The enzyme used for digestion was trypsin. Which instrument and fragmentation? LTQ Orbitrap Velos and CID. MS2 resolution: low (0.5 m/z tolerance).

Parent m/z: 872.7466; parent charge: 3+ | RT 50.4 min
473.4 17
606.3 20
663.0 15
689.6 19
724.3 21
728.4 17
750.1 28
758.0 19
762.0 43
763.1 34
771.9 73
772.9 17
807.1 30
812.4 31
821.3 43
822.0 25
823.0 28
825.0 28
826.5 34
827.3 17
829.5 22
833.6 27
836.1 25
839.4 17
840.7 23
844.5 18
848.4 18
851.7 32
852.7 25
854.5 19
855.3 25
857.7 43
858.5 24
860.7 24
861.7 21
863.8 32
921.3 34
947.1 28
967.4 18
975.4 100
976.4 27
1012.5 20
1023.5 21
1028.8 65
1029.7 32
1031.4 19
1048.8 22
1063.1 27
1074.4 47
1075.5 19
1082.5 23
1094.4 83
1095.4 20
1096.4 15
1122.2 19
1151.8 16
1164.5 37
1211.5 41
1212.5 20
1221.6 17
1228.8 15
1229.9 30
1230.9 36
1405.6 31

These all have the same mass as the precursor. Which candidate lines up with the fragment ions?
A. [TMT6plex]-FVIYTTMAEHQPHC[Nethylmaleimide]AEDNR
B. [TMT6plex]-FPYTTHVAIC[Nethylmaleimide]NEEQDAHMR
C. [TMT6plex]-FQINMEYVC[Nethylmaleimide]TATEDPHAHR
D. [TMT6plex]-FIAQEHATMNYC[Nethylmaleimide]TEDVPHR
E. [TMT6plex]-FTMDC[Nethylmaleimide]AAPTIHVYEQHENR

(E)
b and y ions with a match: 2 for A, 5 for B, 4 for C, 3 for D and 18 for E.

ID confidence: secure
Annotated peaks:
- 606.3: y9²⁺
- 663.0: y10²⁺
- 724.3: b4
- 762.0: y12²⁺
- 771.9: b11²⁺
- 812.4: y6
- 821.3: b12²⁺
- 947.1: y15²⁺
- 967.4: b14²⁺
- 975.4: y7
- 976.4: y7 13C
- 1023.5: b6
- 1031.4: b15²⁺
- 1074.4: y8
- 1075.5: y8 13C
- 1094.4: b7
- 1095.4: b7 13C
- 1164.5: b17²⁺
- 1211.5: y9
- 1212.5: y9 13C
- 1221.6: b18²⁺
- 1405.6: b10